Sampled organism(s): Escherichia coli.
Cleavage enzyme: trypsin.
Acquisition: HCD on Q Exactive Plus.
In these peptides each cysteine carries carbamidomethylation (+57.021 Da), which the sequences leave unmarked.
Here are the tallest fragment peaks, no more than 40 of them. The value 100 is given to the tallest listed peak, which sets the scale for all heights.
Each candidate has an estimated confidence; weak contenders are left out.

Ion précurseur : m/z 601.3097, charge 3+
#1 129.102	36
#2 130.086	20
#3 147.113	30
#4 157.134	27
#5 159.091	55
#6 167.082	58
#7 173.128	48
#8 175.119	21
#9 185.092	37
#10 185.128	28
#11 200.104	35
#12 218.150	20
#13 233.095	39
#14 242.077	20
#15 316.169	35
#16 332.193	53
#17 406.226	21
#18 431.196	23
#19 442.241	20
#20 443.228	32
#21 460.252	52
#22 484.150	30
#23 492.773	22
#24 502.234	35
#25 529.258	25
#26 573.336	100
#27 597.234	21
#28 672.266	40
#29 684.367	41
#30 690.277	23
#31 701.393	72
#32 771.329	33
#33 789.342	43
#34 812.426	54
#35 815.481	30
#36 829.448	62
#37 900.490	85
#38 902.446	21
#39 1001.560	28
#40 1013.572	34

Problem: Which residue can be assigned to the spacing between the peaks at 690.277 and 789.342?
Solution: Between the peaks lies a gap of 99.065, matching valine (V), for which the residue mass is 99.068.

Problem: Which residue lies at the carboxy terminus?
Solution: K (lysine).

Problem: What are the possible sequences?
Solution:
1) EMN(+0.98)GSLGVLAQQLQNAK: 90%

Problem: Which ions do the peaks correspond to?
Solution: y1 = 147.11, y2 = 218.15, y3 = 332.19, y4 = 460.25, y5 = 573.34, y6 = 701.39, y7 = 829.45, y8 = 900.49, y9 = 1013.57, b7 = 690.28, b8 = 789.34, y1-H2O = 129.10, y1-NH3 = 130.09, y4-H2O = 442.24, y4-NH3 = 443.23, y6-NH3 = 684.37, y7-NH3 = 812.43, b7-H2O = 672.27, b8-H2O = 771.33, a2 = 233.10, internal LA-CO = 157.13, internal LA = 185.13, internal AQ = 200.10

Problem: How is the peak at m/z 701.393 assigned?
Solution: The annotation at m/z 701.393 is y6, which stands for the last 6 residues (QLQNAK), charge 1+.

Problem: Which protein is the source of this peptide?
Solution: Uncharacterized protein YiaF (yiaF, P0ADK2), residues 113 to 129.